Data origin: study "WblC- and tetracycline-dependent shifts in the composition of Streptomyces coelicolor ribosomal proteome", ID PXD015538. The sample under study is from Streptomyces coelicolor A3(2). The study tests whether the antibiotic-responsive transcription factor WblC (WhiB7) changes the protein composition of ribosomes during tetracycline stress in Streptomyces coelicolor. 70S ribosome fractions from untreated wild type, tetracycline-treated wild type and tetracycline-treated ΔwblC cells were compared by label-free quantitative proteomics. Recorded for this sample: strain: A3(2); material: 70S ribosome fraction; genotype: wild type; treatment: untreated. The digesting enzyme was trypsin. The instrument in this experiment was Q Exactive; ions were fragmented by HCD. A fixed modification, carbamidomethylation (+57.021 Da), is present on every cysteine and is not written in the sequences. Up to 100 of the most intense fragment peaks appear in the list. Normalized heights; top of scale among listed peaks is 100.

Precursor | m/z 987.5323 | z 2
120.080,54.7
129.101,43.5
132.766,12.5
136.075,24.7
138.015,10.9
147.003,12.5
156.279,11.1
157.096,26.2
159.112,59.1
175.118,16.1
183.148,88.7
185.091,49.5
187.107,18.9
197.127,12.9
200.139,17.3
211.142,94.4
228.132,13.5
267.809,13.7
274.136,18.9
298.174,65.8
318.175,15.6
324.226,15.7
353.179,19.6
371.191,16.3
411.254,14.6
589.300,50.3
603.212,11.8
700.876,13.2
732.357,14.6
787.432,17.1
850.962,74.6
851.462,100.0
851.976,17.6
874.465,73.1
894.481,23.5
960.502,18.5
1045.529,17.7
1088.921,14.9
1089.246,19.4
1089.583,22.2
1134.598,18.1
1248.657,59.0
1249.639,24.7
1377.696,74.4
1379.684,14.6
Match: SVSPLIENFLSVVRDGGGK (near certain, 99%)
Explained intensity: 77%
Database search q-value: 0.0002
Protein's organism: Streptomyces coelicolor
Measured neutral mass: 1973.050 Da
Order not fixed by the main ion series: S1-V2, F9-L10, R14-D15, G16-K19
Peak identities:
318.175  y4+
589.300  y6+
787.432  y8+
874.465  y9+
1134.598  y11+
1248.657  y12+
1377.696  y13+
850.962  y16++
894.481  y17++
187.107  b2+
274.136  b3+
371.191  b4+
129.101  y1-H2O+
353.179  b4-H2O+
159.112  a2+
157.096  int. SP-CO
183.148  int. PL-CO
185.091  int. SP
211.142  int. PL
298.174  int. SPL
324.226  int. PLI
411.254  int. SPLI
120.080  Imm-F
851.462  y16++ isotope